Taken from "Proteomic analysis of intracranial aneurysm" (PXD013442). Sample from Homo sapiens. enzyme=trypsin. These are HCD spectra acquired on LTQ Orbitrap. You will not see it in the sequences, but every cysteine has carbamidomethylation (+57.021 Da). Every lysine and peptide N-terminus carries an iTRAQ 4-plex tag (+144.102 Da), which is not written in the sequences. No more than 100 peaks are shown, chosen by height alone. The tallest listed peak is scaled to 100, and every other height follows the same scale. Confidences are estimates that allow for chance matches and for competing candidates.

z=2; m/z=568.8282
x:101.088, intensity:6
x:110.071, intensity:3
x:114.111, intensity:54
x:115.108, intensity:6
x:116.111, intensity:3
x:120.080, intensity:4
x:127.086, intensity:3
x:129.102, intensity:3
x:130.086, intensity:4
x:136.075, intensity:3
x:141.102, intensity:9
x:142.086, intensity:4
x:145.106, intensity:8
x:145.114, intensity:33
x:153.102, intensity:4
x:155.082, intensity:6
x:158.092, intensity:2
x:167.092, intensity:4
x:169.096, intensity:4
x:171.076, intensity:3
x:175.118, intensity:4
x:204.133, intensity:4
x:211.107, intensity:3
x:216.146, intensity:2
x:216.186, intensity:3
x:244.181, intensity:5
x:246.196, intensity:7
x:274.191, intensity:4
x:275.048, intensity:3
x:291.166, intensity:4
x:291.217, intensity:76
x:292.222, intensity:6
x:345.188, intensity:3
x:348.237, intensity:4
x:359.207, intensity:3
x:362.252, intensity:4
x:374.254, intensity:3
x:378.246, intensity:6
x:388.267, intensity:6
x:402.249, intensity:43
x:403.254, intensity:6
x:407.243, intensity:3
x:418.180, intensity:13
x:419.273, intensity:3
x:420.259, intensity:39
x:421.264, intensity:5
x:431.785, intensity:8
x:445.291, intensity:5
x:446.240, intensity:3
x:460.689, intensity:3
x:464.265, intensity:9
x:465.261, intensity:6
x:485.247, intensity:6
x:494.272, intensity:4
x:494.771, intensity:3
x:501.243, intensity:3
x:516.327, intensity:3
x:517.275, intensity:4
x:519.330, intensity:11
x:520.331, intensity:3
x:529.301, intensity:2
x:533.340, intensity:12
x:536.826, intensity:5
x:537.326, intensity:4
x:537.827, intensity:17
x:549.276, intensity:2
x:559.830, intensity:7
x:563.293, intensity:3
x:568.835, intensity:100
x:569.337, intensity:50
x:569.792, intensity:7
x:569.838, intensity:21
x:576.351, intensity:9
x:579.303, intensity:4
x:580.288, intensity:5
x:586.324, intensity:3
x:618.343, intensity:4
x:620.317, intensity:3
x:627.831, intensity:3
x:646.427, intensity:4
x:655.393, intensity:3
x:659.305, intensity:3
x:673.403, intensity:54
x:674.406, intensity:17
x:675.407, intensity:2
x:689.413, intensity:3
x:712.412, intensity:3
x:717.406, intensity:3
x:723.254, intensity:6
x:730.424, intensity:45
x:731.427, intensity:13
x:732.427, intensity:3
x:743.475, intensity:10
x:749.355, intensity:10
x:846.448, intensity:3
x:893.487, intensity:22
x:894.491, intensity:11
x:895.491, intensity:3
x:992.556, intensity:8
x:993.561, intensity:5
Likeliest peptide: VYGPGVEK
Reliability: firm
Mods: only the fixed ones
Chemical formula: C47[13C]6H85N11[15N]2O14
Calculated mass: 1135.6481 Da
Mass error: -5.5 ppm
Matched intensity: 67%
Backbone bonds with an ion: 7 of 7
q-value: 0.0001
Species: Homo sapiens
Residues the ladder does not order: none
Ion assignments:
291.217	y1
420.259	y2
519.330	y3
576.351	y4
673.403	y5
730.424	y6
893.487	y7
244.181	b1
407.243	b2
464.265	b3
618.343	b5
717.406	b6
846.448	b7
274.191	y1-NH3
402.249	y2-H2O
655.393	y5-H2O
712.412	y6-H2O
216.186	a1
689.413	a6
559.830	prec-H2O²⁺
568.835	prec²⁺
127.086	int(GP-CO)
155.082	int(GP)
136.075	imm. Y
114.111	reporter ion
115.108	reporter ion
116.111	reporter ion
292.222	y1 13C
403.254	y2-H2O 13C
421.264	y2 13C
520.331	y3 13C
569.337	prec²⁺ 13C
569.838	prec²⁺ 13C2
674.406	y5 13C
675.407	y5 13C2
731.427	y6 13C
732.427	y6 13C2
894.491	y7 13C
895.491	y7 13C2